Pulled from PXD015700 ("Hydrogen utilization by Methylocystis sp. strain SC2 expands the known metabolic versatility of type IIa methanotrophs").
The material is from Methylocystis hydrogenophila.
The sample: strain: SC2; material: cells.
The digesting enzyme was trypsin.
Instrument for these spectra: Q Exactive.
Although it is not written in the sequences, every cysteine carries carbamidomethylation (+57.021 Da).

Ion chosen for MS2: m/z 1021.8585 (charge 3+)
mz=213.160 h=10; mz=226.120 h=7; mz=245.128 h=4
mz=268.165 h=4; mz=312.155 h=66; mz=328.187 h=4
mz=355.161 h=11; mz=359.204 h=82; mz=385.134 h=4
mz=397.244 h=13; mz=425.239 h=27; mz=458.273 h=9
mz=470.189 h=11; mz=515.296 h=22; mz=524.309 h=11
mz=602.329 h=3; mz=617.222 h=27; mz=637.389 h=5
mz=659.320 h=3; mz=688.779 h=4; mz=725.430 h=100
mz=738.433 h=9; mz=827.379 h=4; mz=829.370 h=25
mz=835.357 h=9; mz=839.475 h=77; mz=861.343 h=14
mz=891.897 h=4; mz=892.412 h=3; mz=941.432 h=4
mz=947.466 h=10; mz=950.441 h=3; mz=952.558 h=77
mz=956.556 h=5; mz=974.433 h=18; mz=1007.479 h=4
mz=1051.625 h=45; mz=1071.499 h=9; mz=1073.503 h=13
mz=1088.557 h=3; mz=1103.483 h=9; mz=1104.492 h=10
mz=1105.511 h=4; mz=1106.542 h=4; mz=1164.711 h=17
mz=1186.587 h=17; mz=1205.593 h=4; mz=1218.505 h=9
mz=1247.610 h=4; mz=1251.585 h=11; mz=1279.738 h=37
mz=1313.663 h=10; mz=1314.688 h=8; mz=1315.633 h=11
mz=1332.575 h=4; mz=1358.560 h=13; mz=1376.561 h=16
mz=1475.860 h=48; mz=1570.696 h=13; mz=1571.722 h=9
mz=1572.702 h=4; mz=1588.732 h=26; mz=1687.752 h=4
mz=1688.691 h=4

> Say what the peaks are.
y3+ 359.204, y4+ 458.273, y5+ 515.296, y7+ 725.430, y8+ 839.475, y9+ 952.558, y10+ 1051.625, y11+ 1164.711, y12+ 1279.738, y14+ 1475.860, y14++ 738.433, y24++ 1313.663, b2+ 213.160, b7+ 829.370, b9+ 1073.503, b10+ 1186.587, b11+ 1315.633, b14+ 1588.732, y2-NH3+ 245.128, internal-PQ 226.120, internal-PLG 268.165, internal-PVD 312.155, internal-VDI 328.187, internal-PQE 355.161, internal-PVDI 425.239, internal-PQED 470.189, internal-PVDIV 524.309, internal-PQEDM(+15.99) 617.222, internal-PVDIVL 637.389

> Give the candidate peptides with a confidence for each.
IVPQEDM(+15.99)PFLEDGTPVDIVLNPLGVPSR (99%)

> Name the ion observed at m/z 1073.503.
That peak, m/z 1073.503, is b9+: the first 9 residues (IVPQEDMPF), charge 1+.

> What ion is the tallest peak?
At m/z 725.430: y7+, corresponding to the last 7 residues (PLGVPSR), charge 1+.

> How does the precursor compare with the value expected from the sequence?
Theory gives m/z 1021.8618; the error is then -3.2 ppm.